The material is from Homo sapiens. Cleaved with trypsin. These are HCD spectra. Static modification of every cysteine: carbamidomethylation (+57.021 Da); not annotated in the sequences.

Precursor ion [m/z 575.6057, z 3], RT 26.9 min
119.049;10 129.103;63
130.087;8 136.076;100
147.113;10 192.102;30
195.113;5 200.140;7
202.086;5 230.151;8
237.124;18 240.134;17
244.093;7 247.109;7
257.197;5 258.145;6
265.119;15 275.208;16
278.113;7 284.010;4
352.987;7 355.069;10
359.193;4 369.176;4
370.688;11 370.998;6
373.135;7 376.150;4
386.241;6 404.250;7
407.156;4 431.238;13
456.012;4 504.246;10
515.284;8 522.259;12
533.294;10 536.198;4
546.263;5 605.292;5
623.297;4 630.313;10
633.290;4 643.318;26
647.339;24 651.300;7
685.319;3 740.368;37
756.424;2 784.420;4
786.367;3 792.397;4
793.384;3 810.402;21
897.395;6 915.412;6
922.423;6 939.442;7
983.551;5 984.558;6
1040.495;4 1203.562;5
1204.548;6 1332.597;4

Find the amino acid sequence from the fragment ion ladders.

The precursor ion at m/z 575.6057 carries charge 3+, so its neutral mass is 1723.795 Da.

y ions in order from the C-terminus, measured from water plus a proton (19.018):
y1 147.113: +128.095 = K
y2 275.208: +128.095 = K
y3 404.250: +129.042 = E
y4 533.294: +129.044 = E
y5 647.339: +114.045 = N
y6 810.402: +163.063 = Y
y7 939.442: +129.040 = E
y8 1040.495: +101.053 = T
y9 1203.562: +163.067 = Y
y10 1332.597: +129.035 = E
From the final y ion to the full peptide (MH+): 392.21 = residues not identified by this step

b ions, from the N-terminus, starting at a proton (1.007):
b2 265.119: +264.112 = perhaps T + Y (order unknown)
b4 522.259: +257.140 = perhaps E + K, or R + T (order unknown)
b5 685.319: +163.060 = Y
b6 786.367: +101.048 = T
b7 915.412: +129.045 = E

b 265.119 plus y 1332.597 differs from the neutral mass plus two protons by 128.09 = K

What the steps support is [gap 264.112]KEYTEYNEEKK; they leave the rest open.

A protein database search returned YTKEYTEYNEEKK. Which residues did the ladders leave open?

264.112: YT, 264.111 by calculation
Peptide mass: 1723.794 Da (calculated).

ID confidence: almost certain, 99%
What each peak is: y1+ +K at 147.113 | y2+ +K at 275.208 | y3+ +E at 404.250 | y4+ +E at 533.294 | y5+ +N at 647.339 | y6+ +Y at 810.402 | y7+ +E at 939.442 | y8+ +T at 1040.495 | y9+ +Y at 1203.562 | y10+ +E at 1332.597 | b2+ +YT at 265.119 | b4+ +KE at 522.259 | b5+ +Y at 685.319 | b6+ +T at 786.367 | b7+ +E at 915.412 | y1-H2O+ at 129.103 | y1-NH3+ at 130.087 | y2-H2O+ at 257.197 | y3-H2O+ at 386.241 | y4-H2O+ at 515.284 | y4-H2O++ at 258.145 | y5-NH3+ at 630.313 | y6-H2O+ at 792.397 | y7-NH3+ at 922.423 | b2-H2O+ at 247.109 | b4-H2O+ at 504.246 | b7-H2O+ at 897.395 | a2+ at 237.124 | TK internal at 230.151 | NE internal at 244.093 | YN internal at 278.113 | TKE internal at 359.193 | NEE internal at 373.135 | EYN internal at 407.156 | EYNE internal at 536.198 | imm Y at 136.076